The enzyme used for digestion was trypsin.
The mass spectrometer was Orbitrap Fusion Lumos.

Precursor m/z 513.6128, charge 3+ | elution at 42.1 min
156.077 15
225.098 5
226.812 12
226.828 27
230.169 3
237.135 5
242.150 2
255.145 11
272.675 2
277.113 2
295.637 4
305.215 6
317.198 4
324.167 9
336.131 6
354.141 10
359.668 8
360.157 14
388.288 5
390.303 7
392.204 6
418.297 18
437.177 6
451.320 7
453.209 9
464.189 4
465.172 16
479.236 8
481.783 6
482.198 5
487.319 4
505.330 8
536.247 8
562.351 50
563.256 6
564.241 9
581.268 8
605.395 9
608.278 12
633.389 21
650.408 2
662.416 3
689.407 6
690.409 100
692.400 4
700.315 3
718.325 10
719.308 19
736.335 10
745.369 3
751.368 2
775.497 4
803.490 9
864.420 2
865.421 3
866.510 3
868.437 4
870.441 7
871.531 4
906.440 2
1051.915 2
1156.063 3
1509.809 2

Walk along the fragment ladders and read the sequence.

The precursor at m/z 513.6128 with charge 3+ has a neutral mass of 1537.817 Da.

The y-ion series, read from the C-terminus, with a start of 19.018 (water plus a proton):
y1 156.077: +137.059 = H
y2 255.145: +99.068 = V
y3 392.204: +137.059 = H
y4 479.236: +87.032 = S
y5 608.278: +129.042 = E
y6 736.335: +128.057 = Q
y8 906.440: +170.105 = perhaps A + V, or G + L/I (order unknown)
Beyond the last y ion, up to the whole peptide (MH+): 632.38 = unidentified residues

Here is the b series, read from the N-terminus and starting from a proton (1.007):
b1 418.297: +417.290 = L/I with the terminal +304.21
b2 505.330: +87.033 = S
b3 562.351: +57.021 = G
b4 633.389: +71.038 = A
b5 690.409: +57.020 = G
b6 803.490: +113.081 = L/I

The peptide comes out as (+304.21)-ISGAGIQESHVH, calculated mass 1537.817 Da. The ladders do not distinguish L from I.

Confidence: 99%
Fragment annotation: y1 (156.077), int SH (225.098), y2-H2O (237.135), int IQ (242.150), y2 (255.145), y5-H2O 2+ (295.637), cleaved tag (305.215), int SHV (324.167), int ESH-H2O (336.131), int ESH (354.141), y6-H2O 2+ (359.668), y6-NH3 2+ (360.157), a1 (390.303), y3 (392.204), b1 (418.297), int ESHV (453.209), y4 (479.236), int QESH (482.198), b2-H2O (487.319), b2 (505.330), b3 (562.351), a4 (605.395), y5 (608.278), b4 (633.389), a5 (662.416), b5 (690.409), y6-H2O (718.325), y6-NH3 (719.308), y6 (736.335), a6 (775.497), b6 (803.490), y8 (906.440)